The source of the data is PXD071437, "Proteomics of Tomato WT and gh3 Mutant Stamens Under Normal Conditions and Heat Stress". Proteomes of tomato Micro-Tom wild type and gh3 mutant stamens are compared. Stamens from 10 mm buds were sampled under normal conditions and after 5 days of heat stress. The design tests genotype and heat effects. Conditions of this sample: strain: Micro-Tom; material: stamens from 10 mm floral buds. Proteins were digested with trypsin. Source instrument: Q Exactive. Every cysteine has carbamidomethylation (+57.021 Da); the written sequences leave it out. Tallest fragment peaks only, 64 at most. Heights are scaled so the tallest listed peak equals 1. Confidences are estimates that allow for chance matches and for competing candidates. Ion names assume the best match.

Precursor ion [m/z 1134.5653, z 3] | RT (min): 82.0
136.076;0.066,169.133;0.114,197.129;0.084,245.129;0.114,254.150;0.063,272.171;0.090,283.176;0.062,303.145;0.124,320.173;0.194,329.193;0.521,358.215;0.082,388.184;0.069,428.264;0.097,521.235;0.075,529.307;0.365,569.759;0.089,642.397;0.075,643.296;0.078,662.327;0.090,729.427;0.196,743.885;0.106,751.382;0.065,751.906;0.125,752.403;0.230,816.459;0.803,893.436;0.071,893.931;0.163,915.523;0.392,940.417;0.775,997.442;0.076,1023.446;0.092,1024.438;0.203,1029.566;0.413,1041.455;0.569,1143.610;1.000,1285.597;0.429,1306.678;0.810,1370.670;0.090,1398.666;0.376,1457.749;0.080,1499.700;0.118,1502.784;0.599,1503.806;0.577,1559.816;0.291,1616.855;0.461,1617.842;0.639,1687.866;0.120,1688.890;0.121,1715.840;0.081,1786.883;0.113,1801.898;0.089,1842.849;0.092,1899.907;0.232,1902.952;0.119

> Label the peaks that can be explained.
{"y2+ +PR": 272.171, "y3+ +G": 329.193, "y4+ +V": 428.264, "y5+ +T": 529.307, "y6+ +L": 642.397, "y7+ +S": 729.427, "y8+ +S": 816.459, "y9+ +V": 915.523, "y10+ +N": 1029.566, "y11+ +N": 1143.610, "y12+ +Y": 1306.678, "y14+ +PV": 1502.784, "y14++": 751.906, "y15+ +G": 1559.816, "y16+ +G": 1616.855, "y17+ +A": 1687.866, "y18+ +N": 1801.898, "y19+ +T": 1902.952, "y26++": 1370.670, "b2+ +YR": 320.173, "b6+": 662.327, "b8+ +YD": 940.417, "b9+ +T": 1041.455, "b9++": 521.235, "b10++ +P": 569.759, "b11+ +F": 1285.597, "b11++": 643.296, "b12+ +L": 1398.666, "b13+ +T": 1499.700, "b16++ +TNA": 893.436, "b17+ +G": 1842.849, "b18+ +G": 1899.907, "b2-NH3+": 303.145, "b9-H2O+": 1023.446, "b9-NH3+": 1024.438, "internal-PV-CO": 169.133, "internal-PV": 197.129, "internal-PF": 245.129, "internal-GPV": 254.150, "internal-PFL": 358.215, "internal-TTNA": 388.184, "imm. Y": 136.076}

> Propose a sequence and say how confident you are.
YRPSSAYDTPFLTTNAGGPVYNNVSSLTVGPR (prob. 99%)